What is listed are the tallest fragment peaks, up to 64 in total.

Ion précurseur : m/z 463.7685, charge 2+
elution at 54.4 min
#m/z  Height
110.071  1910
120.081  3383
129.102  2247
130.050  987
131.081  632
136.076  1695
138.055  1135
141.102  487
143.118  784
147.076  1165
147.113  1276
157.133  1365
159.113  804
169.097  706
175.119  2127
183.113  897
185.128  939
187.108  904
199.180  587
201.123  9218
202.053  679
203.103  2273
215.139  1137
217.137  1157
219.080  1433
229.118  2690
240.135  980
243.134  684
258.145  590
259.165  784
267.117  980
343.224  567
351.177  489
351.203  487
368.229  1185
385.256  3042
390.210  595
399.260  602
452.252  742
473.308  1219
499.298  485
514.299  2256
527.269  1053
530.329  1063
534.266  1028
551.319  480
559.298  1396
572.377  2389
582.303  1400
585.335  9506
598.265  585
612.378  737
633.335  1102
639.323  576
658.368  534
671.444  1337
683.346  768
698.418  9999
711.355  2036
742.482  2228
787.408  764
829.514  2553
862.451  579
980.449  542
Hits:
* DIIAEPIR (confidence 99%)
Formula: C41H71N11O13; Mass error: -0.9 ppm; Backbone bonds with an ion: 5 of 7; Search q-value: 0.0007; Observed mass: 925.522 Da
Fragment annotation:
157.133,int IA-CO
175.119,y1
185.128,int IA
201.123,a2
229.118,b2
368.229,y3-NH3
385.256,y3
514.299,y4
585.335,y5
698.418,y6

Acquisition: Protease: trypsin. Measurements were performed with Orbitrap Exploris 480 as the instrument.